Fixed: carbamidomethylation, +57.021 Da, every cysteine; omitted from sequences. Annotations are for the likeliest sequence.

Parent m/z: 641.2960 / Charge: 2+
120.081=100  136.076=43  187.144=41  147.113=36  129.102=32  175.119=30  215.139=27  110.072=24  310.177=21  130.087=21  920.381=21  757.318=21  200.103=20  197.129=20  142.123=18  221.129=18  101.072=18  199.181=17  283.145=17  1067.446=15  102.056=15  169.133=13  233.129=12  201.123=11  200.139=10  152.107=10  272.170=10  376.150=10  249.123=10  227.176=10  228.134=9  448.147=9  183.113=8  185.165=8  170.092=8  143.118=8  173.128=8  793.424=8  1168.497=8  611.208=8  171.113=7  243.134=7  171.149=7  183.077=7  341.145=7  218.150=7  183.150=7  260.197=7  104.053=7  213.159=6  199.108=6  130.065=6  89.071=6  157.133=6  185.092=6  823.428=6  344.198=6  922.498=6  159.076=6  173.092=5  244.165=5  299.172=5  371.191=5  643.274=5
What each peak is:
120.081,immonium F
129.102,y(1)-H2O
130.087,y(1)-NH3
136.076,immonium Y
147.113,y(1)
187.144,a(2)
197.129,b(2)-H2O
215.139,b(2)
221.129,int TF-CO
249.123,int TF
310.177,y(2)
344.198,b(3)-H2O
448.147,int NW[+31.9898]D
611.208,int YNW[+31.9898]D
643.274,y(4)
757.318,y(5)
920.381,y(6)
1067.446,y(7)
1168.497,y(8)
Suggested sequence: LTFYNW[+31.9898]DYK, strong, 90%
Formula: C62H80N12O18
Error: +4.8 ppm
Bond coverage: 7 of 8
From protein: C-type lectin domain-containing protein 87 (clec-87, Q9XVS3)
Taxon: Caenorhabditis elegans
Precursor neutral mass: 1280.577 Da
Residues the ladder does not order: W6-D7

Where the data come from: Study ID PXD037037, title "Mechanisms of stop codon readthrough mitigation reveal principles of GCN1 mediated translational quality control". Species listed for the study: Caenorhabditis elegans and Homo sapiens. The peptides come from proteins digested with trypsin. Precursors were fragmented using HCD; instrument: Q Exactive HF.